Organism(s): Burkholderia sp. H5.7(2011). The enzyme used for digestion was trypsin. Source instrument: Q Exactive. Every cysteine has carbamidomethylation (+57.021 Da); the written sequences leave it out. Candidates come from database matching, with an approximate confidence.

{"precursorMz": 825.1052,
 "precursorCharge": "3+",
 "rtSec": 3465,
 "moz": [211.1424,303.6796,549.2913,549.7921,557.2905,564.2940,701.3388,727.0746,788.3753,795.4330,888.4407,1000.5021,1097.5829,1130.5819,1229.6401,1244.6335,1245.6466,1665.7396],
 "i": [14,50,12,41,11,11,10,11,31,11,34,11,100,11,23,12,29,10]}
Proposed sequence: KPEGLQAAFTSVFPIVSHNGFAR (confidence 90%)
Mods: none
Chemical formula: C114H173N31O31
Theoretical neutral mass: 2472.2914 Da
Error: +1.0 ppm
Intensity explained: 57%
Bonds covered: 7 of 22
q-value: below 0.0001
Neutral mass: 2472.294 Da
Explained peaks: y10 (1097.5829), y7 (788.3753), b12 (1229.6401), PI internal (211.1424), y11 (1244.6335), y10^2 (549.2913), b8 (795.4330), b11 (1130.5819), y5 (564.2940), b11-17^2 (557.2905), y6 (701.3388)